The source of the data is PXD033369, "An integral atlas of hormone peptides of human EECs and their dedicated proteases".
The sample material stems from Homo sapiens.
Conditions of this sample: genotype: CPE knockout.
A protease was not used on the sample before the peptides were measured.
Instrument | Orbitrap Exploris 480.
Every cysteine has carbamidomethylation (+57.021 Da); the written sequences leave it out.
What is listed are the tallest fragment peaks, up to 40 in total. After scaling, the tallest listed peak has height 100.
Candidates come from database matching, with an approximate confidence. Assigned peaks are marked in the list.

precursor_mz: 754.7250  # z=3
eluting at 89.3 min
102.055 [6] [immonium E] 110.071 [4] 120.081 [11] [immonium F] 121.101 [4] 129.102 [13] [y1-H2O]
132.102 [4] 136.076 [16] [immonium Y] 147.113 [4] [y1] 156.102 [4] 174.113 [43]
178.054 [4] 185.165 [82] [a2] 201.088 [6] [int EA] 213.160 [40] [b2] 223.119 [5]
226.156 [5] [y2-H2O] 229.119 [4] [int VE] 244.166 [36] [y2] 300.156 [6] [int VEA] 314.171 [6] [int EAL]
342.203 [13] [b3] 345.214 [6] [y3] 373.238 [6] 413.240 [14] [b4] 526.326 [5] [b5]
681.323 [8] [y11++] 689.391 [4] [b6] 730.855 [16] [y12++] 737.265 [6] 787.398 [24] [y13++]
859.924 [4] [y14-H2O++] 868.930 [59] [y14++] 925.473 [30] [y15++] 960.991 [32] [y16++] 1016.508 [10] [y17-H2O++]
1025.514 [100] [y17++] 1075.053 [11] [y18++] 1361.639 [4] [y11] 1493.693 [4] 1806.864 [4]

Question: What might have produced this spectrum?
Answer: LVEALYLVCGERGFFYTPK - near certain

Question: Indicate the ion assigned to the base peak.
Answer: m/z 1025.514, ion y17++, the last 17 residues (EALYLVCGERGFFYTPK), charge 2+.